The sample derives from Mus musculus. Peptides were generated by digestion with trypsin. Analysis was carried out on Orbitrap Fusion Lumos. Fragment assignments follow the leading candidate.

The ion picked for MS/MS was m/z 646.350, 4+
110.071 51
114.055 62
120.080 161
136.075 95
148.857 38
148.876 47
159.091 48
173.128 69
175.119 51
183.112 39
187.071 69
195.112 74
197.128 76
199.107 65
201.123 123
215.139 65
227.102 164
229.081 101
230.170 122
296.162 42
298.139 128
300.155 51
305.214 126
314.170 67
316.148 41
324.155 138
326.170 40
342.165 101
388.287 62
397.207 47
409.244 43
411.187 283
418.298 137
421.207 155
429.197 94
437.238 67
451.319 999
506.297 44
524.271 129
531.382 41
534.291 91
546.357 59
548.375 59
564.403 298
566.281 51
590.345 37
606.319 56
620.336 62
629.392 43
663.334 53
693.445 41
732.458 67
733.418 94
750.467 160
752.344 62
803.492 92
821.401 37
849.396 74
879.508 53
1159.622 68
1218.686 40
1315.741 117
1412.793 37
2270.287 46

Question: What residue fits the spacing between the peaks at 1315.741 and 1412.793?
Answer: The residue matching the gap of 97.052 is proline (P), residue mass 97.053.

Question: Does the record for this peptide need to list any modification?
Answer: Yes: acetylation on the N-terminus and a TMTpro tag on K21.

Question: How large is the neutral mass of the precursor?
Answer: 2581.371 Da. Working: subtract the proton mass 1.00728 from the m/z, then multiply by 4.

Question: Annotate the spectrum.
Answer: y1 +K(tmtpro) 451.319; y2 +I 564.403; y3 +E 693.445; y4 +G 750.467; y5 +E 879.508; y8 +PEI 1218.686; y9 +P 1315.741; y10 +P 1412.793; b1 +(ac)-A 114.055; b2 +D 229.081; b3 +L 342.165; b4 +S 429.197; y4-18 732.458; b3-18 324.155; b4-18 411.187; b5-18 524.271; a3 314.170; internal LS-28 173.128; internal LS-18 183.112; internal DA 187.071; internal PP 195.112; internal LT-18 197.128; internal EP-28 199.107; internal LS 201.123; internal LT 215.139; internal EP 227.102; internal DLS-18 298.139; internal DAL 300.155; internal DLS 316.148; internal EPPP 421.207; internal PPEI 437.238; internal PPPEI 534.291; internal PPEIE 566.281; internal PPPEIE 663.334; tag ion 305.214

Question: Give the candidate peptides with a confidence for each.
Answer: {"(ac)-ADLSLVDALTEPPPEIEGEIK(tmtpro)": "99%"}

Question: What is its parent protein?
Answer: Microtubule-associated protein 4 (Map4, P27546), residues 2 to 22.